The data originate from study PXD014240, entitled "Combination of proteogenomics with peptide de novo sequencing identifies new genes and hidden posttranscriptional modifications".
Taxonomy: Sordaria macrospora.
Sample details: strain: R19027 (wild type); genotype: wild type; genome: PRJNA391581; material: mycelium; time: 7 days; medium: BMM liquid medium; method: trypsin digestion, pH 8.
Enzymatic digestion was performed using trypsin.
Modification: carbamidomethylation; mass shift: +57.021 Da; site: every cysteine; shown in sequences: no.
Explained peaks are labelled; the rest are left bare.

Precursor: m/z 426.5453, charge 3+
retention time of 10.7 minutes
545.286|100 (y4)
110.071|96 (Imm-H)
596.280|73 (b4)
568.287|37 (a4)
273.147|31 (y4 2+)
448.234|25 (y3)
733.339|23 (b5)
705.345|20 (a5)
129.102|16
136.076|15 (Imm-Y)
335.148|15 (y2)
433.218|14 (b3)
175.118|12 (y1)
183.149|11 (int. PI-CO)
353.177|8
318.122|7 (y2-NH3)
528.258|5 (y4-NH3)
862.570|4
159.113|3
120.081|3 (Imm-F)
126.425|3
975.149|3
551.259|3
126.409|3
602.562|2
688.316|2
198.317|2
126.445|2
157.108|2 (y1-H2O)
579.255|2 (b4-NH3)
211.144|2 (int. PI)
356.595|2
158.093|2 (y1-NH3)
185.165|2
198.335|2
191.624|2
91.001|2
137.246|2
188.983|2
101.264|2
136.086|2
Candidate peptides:
  REFYHPICR, probability 99%
Modified residues: only the fixed ones; Elemental formula: C57H84N18O14S; Precursor mass error: +0.4 ppm; Bond coverage: 6 of 8; Taxon: Sordaria macrospora